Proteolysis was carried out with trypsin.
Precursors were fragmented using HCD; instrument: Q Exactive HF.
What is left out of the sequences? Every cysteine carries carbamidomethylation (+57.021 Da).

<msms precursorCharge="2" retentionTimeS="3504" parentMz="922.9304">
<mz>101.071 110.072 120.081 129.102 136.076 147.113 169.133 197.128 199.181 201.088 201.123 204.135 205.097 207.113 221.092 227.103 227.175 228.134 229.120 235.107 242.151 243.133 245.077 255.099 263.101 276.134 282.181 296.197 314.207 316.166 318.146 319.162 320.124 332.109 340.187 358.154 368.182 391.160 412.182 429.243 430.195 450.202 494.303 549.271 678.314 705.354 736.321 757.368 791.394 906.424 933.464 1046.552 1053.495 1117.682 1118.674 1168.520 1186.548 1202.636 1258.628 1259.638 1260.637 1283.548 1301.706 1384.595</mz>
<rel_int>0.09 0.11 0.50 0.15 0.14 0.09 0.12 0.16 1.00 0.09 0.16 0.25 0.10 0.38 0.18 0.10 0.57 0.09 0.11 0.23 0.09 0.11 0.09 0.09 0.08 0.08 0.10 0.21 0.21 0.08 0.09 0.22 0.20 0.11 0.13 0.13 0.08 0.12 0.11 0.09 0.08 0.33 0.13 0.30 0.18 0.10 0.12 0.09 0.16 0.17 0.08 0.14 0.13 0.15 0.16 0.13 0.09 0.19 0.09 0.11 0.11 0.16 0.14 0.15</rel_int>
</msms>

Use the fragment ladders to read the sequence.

The precursor m/z of 922.9304 at charge 2+ translates to a neutral mass of 1843.846 Da.

y ladder, starting at 19.018 for water plus a proton, read from the C-terminus:
y1 147.113: +128.095 = K
y2 204.135: +57.022 = G
y3 319.162: +115.027 = D
y4 450.202: +131.040 = M
y5 549.271: +99.069 = V
y6 678.314: +129.043 = E
y7 791.394: +113.080 = L/I
y8 906.424: +115.030 = D
y9 1053.495: +147.071 = F
y10 1168.520: +115.025 = D
y11 1283.548: +115.028 = D
y12 1384.595: +101.047 = T
Gap between the last y ion and the whole peptide (MH+): 460.26 = residues not identified by this step

b ladder from the N-terminus, baseline proton = 1.007:
b2 227.175: +226.168 = a mass that would fit L/I + L/I
b3 314.207: +87.032 = S

From b 314.207, y 1384.595 and the neutral mass: 147.06 = F

Reading, N- to C-terminus: <gap 226.168>SFTDDFDLEVMDGK (unresolved stretches are given as masses). Leu and Ile weigh the same, so both are written L.

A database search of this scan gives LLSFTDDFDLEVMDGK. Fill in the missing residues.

The gap of 226.168 is LL, calculated 226.168.
Peptide mass: 1843.855 Da (calculated).

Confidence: 99%
Annotated peaks: 120.081 [imm. F] | 129.102 [y1-H2O] | 147.113 [y1] | 199.181 [a2] | 201.123 [internal LS] | 204.135 [y2] | 207.113 [internal SF-CO] | 227.175 [b2] | 229.120 [internal DL] | 235.107 [internal SF] | 243.133 [internal LE] | 263.101 [internal DF] | 296.197 [b3-H2O] | 314.207 [b3] | 319.162 [y3] | 332.109 [internal TDD] | 450.202 [y4] | 549.271 [y5] | 678.314 [y6] | 791.394 [y7] | 906.424 [y8] | 1053.495 [y9] | 1168.520 [y10] | 1283.548 [y11] | 1384.595 [y12]